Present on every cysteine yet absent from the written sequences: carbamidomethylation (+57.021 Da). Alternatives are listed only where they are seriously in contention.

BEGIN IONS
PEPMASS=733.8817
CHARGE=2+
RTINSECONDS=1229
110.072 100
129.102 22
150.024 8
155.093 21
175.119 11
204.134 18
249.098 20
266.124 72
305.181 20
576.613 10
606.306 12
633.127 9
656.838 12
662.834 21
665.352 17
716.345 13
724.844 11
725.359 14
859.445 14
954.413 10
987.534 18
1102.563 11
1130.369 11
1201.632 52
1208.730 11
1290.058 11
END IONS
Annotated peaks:
  204.134 y2
  305.181 y3
  606.306 y6
  859.445 y9
  987.534 y10
  1102.563 y11
  1201.632 y12
  665.352 y13^2
  266.124 b2
  129.102 y1-H2O
  656.838 y13-NH3^2
  249.098 b2-NH3
  725.359 parent-NH3^2
  110.072 imm. H
Call: HQVDKGPVDSVTGK (0.99)
Modified residues: none; Mass error: -2.5 ppm; Matched intensity: 73%; Bond coverage: 8 of 13; Source protein: Plexin-B1 (PLXNB1, O43157); Position in protein: 1716-1729; Taxon: Homo sapiens; Residues whose order the peaks leave open: G6-V8, D9-V11, G13-K14

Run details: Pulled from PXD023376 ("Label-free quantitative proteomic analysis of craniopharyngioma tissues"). Organism of origin: Homo sapiens. The protease here was trypsin. Measured on Q Exactive Plus (HCD).